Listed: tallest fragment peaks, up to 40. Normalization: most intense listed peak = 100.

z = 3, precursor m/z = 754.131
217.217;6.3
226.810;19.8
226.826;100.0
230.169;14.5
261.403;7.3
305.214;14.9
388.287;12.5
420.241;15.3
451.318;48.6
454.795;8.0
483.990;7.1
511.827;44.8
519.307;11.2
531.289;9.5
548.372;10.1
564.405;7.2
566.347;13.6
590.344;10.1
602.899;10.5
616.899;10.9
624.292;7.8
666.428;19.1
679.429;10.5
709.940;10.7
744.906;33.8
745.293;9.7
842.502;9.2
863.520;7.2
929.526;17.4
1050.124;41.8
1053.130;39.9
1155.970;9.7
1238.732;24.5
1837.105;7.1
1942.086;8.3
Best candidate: (tmtpro)-N(deam)VAK(tmtpro)PLVSYIDK(tmtpro) 99%
Modified residues: a TMTpro tag on the N-terminus, deamidation on N1, a TMTpro tag on K4 and a TMTpro tag on K12; Calculated monoisotopic mass: 2259.3660 Da; Explained intensity: 41%; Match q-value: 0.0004; Neutral mass: 2259.371 Da
Marked peaks: intact tag = 305.214; b1 = 420.241; y1 = 451.318; b4^2 = 511.827; b2 = 519.307; y2 = 566.347; b3 = 590.344; b6^2 = 616.899; b7^2 = 666.428; y3 = 679.429; b8^2 = 709.940; y4 = 842.502; y5 = 929.526; y8 = 1238.732

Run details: The digest was prepared with trypsin. Instrument | Orbitrap Fusion Lumos.